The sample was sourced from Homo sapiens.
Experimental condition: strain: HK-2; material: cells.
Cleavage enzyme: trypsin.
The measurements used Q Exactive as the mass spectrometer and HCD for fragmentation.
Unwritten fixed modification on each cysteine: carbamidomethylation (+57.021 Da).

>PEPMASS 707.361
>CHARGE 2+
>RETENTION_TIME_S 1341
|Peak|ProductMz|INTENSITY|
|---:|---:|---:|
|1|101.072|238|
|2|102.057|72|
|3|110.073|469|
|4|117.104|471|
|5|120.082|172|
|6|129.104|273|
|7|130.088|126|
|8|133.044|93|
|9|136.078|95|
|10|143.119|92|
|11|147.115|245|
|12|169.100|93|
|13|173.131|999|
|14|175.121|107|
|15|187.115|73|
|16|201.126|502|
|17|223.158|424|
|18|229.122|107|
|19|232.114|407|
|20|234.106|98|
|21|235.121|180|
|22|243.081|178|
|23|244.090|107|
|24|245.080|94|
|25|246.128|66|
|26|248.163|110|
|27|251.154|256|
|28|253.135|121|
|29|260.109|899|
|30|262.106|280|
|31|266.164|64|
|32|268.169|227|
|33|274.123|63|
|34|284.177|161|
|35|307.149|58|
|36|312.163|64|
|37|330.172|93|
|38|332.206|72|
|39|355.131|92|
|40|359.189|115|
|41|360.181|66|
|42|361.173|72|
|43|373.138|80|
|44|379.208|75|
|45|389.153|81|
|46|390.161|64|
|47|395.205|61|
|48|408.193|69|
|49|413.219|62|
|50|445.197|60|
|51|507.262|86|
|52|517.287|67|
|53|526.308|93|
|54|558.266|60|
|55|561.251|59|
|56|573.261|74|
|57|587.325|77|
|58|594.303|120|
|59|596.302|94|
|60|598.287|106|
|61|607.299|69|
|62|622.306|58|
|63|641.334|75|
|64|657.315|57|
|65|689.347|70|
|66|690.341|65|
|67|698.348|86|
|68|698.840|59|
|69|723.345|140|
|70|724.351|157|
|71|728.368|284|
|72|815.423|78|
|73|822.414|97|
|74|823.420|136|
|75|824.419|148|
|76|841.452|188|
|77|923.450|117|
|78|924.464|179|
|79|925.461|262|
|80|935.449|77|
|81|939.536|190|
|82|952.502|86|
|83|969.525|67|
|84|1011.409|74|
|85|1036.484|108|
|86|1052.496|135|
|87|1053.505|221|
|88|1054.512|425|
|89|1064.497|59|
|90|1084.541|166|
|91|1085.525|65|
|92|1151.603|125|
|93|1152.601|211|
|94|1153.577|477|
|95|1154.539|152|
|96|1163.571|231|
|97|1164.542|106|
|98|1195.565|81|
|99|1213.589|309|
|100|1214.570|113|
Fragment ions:
101.072 → immonium Q
102.057 → immonium E
110.073 → immonium H
129.104 → y1-H2O
130.088 → y1-NH3
133.044 → immonium C(cam)
147.115 → y1
223.158 → a2
251.154 → b2
307.149 → y2
332.206 → b3-H2O
408.193 → y3
698.348 → p-H2O²⁺
698.840 → p-NH3²⁺
935.449 → y7
1064.497 → y8
1163.571 → y9
Rank 1: HIVEWNVQTCK (90%)
Calculated monoisotopic mass: 1412.6871 Da
Intensity explained: 18%
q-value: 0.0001
Source protein: WD repeat-containing protein 43 (WDR43, Q15061)
Neutral mass: 1412.707 Da
Another precursor seems to contribute: VCVETVESGAMTK/2 at m/z 705.85, with y2 248.163, b2 260.109, y3 379.208, y6 594.303, y7 723.345, y8 822.414